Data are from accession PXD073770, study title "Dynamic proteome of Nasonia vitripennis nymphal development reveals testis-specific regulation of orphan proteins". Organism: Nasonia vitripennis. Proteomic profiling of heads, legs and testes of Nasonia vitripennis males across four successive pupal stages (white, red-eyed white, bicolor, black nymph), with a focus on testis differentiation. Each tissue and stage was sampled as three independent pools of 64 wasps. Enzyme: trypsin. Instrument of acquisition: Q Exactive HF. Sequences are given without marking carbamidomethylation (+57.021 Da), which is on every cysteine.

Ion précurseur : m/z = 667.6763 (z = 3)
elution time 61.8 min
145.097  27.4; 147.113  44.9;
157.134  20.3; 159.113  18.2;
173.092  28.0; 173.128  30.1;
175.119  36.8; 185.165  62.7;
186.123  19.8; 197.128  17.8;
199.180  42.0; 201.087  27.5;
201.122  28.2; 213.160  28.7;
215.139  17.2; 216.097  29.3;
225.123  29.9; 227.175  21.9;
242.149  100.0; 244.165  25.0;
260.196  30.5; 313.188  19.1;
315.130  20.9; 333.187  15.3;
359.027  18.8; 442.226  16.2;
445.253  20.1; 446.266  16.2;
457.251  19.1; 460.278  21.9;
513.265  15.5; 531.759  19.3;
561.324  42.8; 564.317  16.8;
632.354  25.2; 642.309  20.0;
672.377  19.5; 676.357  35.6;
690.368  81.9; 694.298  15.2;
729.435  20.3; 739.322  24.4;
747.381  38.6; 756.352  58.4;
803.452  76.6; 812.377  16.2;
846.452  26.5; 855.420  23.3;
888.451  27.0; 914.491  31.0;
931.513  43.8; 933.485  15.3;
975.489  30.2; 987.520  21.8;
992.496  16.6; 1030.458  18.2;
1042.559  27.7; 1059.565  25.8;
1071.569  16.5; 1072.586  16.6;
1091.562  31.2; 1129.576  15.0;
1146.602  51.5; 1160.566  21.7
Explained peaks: 147.113 (y1), 260.196 (y2), 460.278 (y4), 561.324 (y5), 690.368 (y6), 803.452 (y7), 931.513 (y8), 1059.565 (y9), 1146.602 (y10), 242.149 (b2), 313.188 (b3), 442.226 (b4), 513.265 (b5), 642.309 (b6), 756.352 (b7), 855.420 (b8), 914.491 (y8-NH3), 457.251 (y8-H2O^2), 1129.576 (y10-NH3), 225.123 (b2-NH3), 739.322 (b7-NH3), 145.097 (TA-CO internal), 173.092 (TA internal), 201.087 (AE internal), 216.097 (SQ internal), 315.130 (AEN internal)
Likeliest peptide: LQAEAENVSQQLETAELK
Reliability: near certain
Modifications: none
Molecular formula: C84H141N23O33
Calculated monoisotopic mass: 2000.0062 Da
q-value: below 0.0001
Measured neutral mass: 2000.007 Da
Order taken from the database: L1-Q2, A15-E16